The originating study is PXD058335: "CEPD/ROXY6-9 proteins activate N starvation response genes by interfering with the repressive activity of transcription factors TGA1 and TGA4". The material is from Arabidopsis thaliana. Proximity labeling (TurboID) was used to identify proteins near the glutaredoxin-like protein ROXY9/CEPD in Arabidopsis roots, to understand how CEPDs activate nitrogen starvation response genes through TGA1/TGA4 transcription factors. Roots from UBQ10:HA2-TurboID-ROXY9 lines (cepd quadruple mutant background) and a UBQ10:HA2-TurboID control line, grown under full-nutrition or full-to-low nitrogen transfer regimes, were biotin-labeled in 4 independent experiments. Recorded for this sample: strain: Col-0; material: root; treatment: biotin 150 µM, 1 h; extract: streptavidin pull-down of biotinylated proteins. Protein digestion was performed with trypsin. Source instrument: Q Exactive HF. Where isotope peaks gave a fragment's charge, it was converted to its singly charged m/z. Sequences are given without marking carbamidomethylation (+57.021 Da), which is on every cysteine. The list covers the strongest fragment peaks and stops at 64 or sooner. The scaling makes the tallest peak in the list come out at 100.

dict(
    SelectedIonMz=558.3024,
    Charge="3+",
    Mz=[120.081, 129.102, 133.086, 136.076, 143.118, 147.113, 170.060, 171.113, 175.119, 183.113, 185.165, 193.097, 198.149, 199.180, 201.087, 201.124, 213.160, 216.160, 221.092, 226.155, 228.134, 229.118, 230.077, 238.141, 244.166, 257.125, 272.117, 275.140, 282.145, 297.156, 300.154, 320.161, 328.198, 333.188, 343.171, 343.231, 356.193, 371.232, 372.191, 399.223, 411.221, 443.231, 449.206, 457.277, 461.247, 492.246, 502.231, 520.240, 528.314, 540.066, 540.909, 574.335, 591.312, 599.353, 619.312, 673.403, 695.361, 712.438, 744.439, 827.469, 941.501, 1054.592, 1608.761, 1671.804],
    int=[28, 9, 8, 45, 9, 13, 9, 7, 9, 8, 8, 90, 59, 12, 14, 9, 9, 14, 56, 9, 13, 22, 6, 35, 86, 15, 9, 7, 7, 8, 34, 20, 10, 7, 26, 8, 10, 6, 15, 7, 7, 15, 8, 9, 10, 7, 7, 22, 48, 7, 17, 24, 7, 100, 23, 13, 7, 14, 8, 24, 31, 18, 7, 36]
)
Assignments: 147.113 is y1 | 244.166 is y2 | 343.231 is y3 | 457.277 is y4 | 528.314 is y5 | 599.353 is y6 | 712.438 is y7 | 827.469 is y8 | 941.501 is y9 | 1054.592 is y10 | 221.092 is b2 | 320.161 is b3 | 449.206 is b4 | 520.240 is b5 | 619.312 is b6 | 129.102 is y1-H2O | 226.155 is y2-H2O | 502.231 is b5-H2O | 193.097 is a2 | 492.246 is a5 | 591.312 is a6 | 143.118 is internal AV-CO | 171.113 is internal AV | 185.165 is internal VL-CO | 201.087 is internal EA | 201.124 is internal VE-CO | 213.160 is internal VL | 228.134 is internal LN | 229.118 is internal VE | 230.077 is internal NS(fo) | 257.125 is internal AAN | 282.145 is internal VEA-H2O | 300.154 is internal VEA | 356.193 is internal AANV | 399.223 is internal VEAV | 136.076 is imm(Y)
Matches: {"GYVEAVLNS(fo)LAANVPK": "90%"}
Monoisotopic mass: 1671.8832 Da | Precursor mass error: +1.3 ppm | Neutral mass: 1671.885 Da | Order taken from the database: G1-Y2